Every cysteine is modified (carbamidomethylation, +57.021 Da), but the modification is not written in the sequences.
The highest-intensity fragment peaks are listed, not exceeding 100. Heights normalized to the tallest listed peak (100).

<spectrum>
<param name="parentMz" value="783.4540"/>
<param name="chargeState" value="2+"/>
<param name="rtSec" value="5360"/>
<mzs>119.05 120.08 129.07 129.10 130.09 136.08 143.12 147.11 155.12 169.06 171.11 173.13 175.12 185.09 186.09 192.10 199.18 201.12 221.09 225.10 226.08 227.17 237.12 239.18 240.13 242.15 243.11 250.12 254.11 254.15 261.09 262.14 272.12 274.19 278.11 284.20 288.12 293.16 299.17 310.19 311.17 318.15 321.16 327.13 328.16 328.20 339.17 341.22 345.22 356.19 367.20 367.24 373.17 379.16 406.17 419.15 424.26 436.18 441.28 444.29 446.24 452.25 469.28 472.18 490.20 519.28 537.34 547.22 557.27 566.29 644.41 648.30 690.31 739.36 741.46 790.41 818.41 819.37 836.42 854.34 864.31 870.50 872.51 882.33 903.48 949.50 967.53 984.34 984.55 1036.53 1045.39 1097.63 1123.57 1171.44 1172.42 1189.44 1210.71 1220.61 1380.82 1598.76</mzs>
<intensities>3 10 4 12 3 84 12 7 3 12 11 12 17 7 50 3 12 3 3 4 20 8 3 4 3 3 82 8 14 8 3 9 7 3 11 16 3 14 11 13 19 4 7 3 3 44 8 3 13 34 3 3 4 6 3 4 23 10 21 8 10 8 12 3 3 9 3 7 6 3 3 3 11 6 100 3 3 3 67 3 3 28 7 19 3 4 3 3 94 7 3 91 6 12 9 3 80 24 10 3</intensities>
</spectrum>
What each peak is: 741.46 = y7 | 984.55 = y9 | 1097.63 = y10 | 243.11 = b3 | 1210.71 = y11 | 186.09 = b2 | 328.20 = y3-NH3 | 356.19 = b4 | 870.50 = y8 | 441.28 = a5 | 226.08 = b3-NH3 | 175.12 = y1 | 284.20 = internal GII | 345.22 = y3 | 169.06 = b2-NH3 | 143.12 = internal GI-CO | 199.18 = internal II-CO | 173.13 = internal SI-CO | 469.28 = b5 | 171.11 = internal GI | 299.17 = internal QGI | 1380.82 = y13 | 227.17 = internal II | 452.25 = b5-NH3 | 444.29 = y4 | 339.17 = b4-NH3 | 185.09 = internal PS | 225.10 = b3-H2O | 274.19 = y2 | 967.53 = y9-NH3 | 201.12 = internal SI | 341.22 = internal IIN | 644.41 = y6
Ranked matches: {"GQGIIINEPSIVAVR": 0.99}
Modified residues: none
Elemental formula: C69H120N20O21
Mass error: -0.2 ppm
Bond coverage: 12 of 14

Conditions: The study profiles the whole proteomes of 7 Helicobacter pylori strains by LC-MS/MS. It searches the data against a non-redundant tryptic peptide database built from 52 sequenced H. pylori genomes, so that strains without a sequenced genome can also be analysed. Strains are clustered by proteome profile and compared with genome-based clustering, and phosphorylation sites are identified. The sample: organism: Helicobacter pylori. Protease used: trypsin.